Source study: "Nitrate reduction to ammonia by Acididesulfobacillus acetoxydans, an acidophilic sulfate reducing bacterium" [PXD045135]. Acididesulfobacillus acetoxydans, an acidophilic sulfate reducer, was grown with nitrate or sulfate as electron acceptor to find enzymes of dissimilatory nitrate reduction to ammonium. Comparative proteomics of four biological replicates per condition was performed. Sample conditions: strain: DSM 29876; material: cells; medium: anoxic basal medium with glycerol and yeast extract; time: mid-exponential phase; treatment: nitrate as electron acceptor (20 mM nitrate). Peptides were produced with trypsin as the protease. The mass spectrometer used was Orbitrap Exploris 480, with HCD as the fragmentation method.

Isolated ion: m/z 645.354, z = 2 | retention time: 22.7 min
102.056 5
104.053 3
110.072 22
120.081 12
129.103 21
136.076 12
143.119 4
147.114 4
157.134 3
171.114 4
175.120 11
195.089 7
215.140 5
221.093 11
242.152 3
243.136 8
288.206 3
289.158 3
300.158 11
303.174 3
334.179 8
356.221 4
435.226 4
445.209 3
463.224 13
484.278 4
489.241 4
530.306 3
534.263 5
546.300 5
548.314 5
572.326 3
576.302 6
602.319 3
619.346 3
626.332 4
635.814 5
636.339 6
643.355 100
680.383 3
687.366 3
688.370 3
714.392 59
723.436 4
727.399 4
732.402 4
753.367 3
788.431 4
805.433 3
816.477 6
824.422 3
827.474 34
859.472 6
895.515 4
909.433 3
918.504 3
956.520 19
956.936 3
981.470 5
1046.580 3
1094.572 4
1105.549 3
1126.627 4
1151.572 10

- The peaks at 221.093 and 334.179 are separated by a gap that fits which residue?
  Observed difference: 113.086. Matching residue: leucine or isoleucine (L/I). Residue mass: 113.084.

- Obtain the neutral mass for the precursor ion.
  Using (m/z − 1.00728) × 2, the mass is 1288.693 Da.

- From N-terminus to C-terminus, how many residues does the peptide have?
  Its length is 12 residues.

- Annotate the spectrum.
  102.056 immonium E, 136.076 immonium Y, 143.119 GL-CO internal, 171.114 GL internal, 175.120 y1, 215.140 LE-CO internal, 221.093 b2, 243.136 LE internal, 300.158 GLE internal, 334.179 b3, 356.221 LEL internal, 435.226 a4, 445.209 b4-H2O, 463.224 b4, 546.300 y5, 548.314 a5, 576.302 b5, 626.332 y6-NH3, 636.339 prec-H2O^2, 643.355 y6, 714.392 y7, 827.474 y8, 956.520 y9, 1126.627 y11

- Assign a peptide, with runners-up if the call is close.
    YGLELAPSGQVR (99%)

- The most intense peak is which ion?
  m/z 643.355 = y6; the last 6 residues (PSGQVR), charge 1+.

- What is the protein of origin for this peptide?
  ATP-dependent helicase/deoxyribonuclease subunit B (DEACI_2475, A0A8S0XBZ3), residues 631 to 642.

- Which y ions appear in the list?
  y1, y5, y6, y7, y8, y9 and y11.